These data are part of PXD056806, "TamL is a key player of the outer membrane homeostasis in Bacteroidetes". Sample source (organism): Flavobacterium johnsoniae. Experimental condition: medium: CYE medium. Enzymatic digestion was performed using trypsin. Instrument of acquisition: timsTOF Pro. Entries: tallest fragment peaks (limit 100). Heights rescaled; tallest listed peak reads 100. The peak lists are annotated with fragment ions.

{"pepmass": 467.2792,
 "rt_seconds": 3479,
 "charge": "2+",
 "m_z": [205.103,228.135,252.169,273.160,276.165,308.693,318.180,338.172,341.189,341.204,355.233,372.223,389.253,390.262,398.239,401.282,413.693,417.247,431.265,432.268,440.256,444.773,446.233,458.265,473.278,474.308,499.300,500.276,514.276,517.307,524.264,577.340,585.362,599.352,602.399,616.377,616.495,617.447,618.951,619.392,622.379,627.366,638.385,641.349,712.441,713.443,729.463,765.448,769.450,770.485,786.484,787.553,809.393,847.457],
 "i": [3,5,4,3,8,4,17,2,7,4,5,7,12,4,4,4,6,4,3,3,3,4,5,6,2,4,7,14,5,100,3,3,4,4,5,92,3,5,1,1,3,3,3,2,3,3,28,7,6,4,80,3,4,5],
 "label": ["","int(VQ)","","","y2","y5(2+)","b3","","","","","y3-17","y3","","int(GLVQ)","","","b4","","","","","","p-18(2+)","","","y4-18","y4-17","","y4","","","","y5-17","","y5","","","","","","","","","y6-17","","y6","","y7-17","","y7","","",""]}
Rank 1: FGLVQITR
Confidence: 99%
Mods: none
Molecular formula: C43H72N12O11
Calculated mass: 932.5444 Da
Precursor error: -0.5 ppm
Share of listed intensity explained: 75%
Order not shown by the fragments: T7-R8